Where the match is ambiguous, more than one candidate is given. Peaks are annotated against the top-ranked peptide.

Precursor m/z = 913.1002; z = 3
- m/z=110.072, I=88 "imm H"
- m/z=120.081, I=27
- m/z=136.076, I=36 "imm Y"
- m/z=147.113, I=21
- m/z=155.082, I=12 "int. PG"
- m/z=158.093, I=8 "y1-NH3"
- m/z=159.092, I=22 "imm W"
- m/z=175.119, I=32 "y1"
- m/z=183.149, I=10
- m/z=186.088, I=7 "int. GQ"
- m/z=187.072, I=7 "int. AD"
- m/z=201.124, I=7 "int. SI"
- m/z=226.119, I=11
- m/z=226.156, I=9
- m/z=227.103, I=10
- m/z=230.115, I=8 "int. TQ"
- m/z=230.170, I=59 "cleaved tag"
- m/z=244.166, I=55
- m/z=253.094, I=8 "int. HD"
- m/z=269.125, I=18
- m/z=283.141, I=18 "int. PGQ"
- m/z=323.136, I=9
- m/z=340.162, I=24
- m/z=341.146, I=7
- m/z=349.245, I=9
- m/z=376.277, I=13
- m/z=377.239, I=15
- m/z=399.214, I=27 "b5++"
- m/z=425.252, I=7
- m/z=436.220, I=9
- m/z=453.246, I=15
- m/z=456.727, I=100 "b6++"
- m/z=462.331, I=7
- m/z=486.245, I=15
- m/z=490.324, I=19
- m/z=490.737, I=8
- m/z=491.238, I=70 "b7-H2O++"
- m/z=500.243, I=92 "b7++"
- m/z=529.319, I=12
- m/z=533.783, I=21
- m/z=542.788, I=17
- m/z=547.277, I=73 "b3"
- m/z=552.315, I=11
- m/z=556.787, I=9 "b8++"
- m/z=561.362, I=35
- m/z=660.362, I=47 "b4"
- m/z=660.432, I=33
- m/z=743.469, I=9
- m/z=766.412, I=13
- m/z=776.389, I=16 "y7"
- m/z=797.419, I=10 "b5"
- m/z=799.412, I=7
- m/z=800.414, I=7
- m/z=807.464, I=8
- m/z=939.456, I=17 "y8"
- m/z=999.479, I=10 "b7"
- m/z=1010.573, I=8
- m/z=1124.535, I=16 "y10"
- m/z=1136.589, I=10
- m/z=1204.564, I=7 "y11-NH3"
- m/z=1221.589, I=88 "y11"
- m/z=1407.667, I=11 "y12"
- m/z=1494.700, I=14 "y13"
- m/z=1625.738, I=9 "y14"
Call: (tmt)-MADLHDSIMSWPGQYSTQVGER (0.99)
Modified residues: a TMT 6/10/11-plex tag on the N-terminus | Formula: C115[13C]4H182N31[15N]O38S2 | Monoisotopic mass: 2736.2839 Da | Mass error: -1.9 ppm | Bonds covered: 13 of 21 | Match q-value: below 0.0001 | Neutral mass: 2736.279 Da

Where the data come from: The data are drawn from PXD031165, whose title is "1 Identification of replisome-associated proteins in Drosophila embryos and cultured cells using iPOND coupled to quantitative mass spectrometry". Taxon: Drosophila melanogaster. The sample: extract: iPOND streptavidin pull-down of EdU-labelled nascent chromatin; multiplexed conditions: EdU pulse and thymidine chase replicates. Proteins were proteolysed with trypsin. Dissociation method: HCD.